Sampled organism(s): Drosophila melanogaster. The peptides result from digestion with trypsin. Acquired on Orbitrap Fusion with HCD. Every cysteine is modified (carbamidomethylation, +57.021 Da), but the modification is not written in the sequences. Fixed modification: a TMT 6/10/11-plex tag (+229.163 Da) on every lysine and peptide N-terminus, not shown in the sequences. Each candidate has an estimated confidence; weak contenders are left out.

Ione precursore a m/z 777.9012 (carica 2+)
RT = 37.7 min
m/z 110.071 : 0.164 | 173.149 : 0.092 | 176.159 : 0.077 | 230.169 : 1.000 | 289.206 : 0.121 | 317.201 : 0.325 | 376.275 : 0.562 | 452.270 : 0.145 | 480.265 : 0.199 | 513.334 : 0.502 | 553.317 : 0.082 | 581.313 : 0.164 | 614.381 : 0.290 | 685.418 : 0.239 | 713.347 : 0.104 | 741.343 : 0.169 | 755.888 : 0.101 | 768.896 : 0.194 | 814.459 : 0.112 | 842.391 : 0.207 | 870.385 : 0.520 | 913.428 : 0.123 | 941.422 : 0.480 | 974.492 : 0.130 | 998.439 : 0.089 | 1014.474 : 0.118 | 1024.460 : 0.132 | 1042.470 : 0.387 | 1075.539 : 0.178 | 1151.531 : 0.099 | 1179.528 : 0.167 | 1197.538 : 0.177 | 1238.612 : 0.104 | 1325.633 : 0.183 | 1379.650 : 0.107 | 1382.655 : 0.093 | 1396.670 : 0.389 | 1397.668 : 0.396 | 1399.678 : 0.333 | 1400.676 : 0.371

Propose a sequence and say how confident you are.
SYTCEATHK
Match confidence: 0.99

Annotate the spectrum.
376.275,y1+ +K
513.334,y2+ +H
614.381,y3+ +T
685.418,y4+ +A
814.459,y5+ +E
974.492,y6+ +C
1075.539,y7+ +T
1238.612,y8+ +Y
317.201,b1+ +S
480.265,b2+ +Y
581.313,b3+ +T
741.343,b4+ +C
870.385,b5+ +E
941.422,b6+ +A
1042.470,b7+ +T
1179.528,b8+ +H
1024.460,b7-H2O+
289.206,a1+
452.270,a2+
553.317,a3+
713.347,a4+
842.391,a5+
913.428,a6+
1014.474,a7+
1151.531,a8+
768.896,prec-H2O++
110.071,imm(H)
230.169,cleaved tag

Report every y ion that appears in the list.
y1, y2, y3, y4, y5, y6, y7 and y8.